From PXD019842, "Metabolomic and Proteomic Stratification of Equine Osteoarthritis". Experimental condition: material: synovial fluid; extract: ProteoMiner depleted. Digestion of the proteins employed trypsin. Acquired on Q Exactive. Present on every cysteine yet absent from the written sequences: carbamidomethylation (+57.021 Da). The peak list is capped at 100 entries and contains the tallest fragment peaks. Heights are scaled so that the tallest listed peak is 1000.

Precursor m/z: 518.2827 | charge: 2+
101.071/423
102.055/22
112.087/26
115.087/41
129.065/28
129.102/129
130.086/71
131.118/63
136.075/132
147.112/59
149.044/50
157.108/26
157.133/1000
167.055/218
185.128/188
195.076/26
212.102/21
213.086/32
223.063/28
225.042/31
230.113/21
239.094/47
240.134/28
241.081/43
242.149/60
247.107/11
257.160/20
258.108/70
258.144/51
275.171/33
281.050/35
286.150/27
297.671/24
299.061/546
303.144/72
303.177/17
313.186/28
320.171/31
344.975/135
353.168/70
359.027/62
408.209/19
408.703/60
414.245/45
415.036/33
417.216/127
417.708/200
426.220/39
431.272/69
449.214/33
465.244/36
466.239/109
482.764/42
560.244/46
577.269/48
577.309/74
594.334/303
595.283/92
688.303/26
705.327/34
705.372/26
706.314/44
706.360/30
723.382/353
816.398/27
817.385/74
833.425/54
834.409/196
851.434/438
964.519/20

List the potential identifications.
1) ALQEYRQK [very high]

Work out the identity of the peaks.
147.11 [y(1)+], 275.17 [y(2)+], 431.27 [y(3)+], 594.33 [y(4)+], 297.67 [y(4)++], 723.38 [y(5)+], 851.43 [y(6)+], 426.22 [y(6)++], 964.52 [y(7)+], 482.76 [y(7)++], 185.13 [b(2)+], 313.19 [b(3)+], 129.10 [y(1)-H2O+], 130.09 [y(1)-NH3+], 257.16 [y(2)-H2O+], 258.14 [y(2)-NH3+], 414.25 [y(3)-NH3+], 577.31 [y(4)-NH3+], 705.37 [y(5)-H2O+], 833.43 [y(6)-H2O+], 834.41 [y(6)-NH3+], 417.22 [y(6)-H2O++], 417.71 [y(6)-NH3++], 157.13 [a(2)+], 230.11 [internal QE-CO], 242.15 [internal LQ], 258.11 [internal QE], 320.17 [internal YR], 449.21 [internal EYR], 577.27 [internal QEYR], 101.07 [imm Q], 102.06 [imm E], 112.09 [imm R-NH3], 136.08 [imm Y]

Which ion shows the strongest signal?
mz=157.133; ion=a(2)+; description=the first 2 residues (AL), charge 1+, minus CO